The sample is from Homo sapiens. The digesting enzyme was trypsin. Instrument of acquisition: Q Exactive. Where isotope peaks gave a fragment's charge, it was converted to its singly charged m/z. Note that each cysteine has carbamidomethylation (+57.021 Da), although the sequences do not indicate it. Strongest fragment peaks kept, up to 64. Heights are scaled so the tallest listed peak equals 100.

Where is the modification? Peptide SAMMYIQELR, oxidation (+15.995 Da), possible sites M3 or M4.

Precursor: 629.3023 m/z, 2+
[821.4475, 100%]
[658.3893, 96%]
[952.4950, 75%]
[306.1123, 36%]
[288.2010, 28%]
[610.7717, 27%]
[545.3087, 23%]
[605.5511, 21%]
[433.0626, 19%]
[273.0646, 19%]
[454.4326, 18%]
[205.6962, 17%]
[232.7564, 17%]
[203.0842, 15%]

b3 at 306.1123 and y7 at 952.4950 will fit M3 but will not fit M4. M3 carries the modification: SAM(ox)MYIQELR.

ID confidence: 0.99
Annotation: 288.2010 = y2 | 545.3087 = y4 | 658.3893 = y5 | 821.4475 = y6 | 952.4950 = y7 | 306.1123 = b3